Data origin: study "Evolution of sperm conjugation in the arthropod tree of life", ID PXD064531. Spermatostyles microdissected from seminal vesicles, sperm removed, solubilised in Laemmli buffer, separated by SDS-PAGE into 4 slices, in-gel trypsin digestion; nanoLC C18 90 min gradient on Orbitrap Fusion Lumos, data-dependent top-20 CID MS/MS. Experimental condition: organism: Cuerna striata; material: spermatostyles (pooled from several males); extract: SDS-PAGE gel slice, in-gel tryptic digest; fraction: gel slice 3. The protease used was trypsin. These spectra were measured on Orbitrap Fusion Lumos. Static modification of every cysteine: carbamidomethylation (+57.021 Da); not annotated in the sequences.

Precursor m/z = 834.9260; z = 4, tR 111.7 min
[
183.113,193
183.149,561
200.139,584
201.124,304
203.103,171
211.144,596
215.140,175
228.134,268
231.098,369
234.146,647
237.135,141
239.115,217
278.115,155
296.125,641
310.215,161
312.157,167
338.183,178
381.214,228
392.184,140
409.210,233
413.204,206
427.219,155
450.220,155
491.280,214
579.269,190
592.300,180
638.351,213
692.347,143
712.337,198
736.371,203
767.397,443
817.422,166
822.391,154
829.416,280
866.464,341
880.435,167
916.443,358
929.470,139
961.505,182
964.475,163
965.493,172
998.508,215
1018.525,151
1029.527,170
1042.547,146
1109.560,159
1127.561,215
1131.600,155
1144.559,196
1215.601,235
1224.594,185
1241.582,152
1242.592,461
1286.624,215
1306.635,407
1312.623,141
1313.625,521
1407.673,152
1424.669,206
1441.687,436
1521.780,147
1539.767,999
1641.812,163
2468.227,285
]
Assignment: ESPLVTELSLYDIVHTPGVAADLSHIETN[Deamidated]SK
Posterior probability: 0.90
Mods: deamidation on N29
Precursor mass error: -0.7 ppm
Share of listed intensity explained: 36%
Bond coverage: 13 of 30
Neutral mass: 3335.675 Da
Residues whose order the peaks leave open: E1-L4, V5-L8, S9-T16, P17-V19, T28-N29, S30-K31
Labelled peaks:
228.134 → internal-GVA
234.146 → y_2
296.125 → b_3-H2O
310.215 → internal-PLV
338.183 → internal-VHT
392.184 → internal-LYD
409.210 → b_4-H2O
427.219 → b_4
450.220 → y_4
579.269 → y_5
692.347 → y_6
829.416 → y_7
880.435 → y_17-H2O^2
916.443 → y_8
1029.527 → y_9
1144.559 → y_10
1215.601 → y_11
1286.624 → y_12
1521.780 → y_15-H2O
1539.767 → y_15
2468.227 → y_23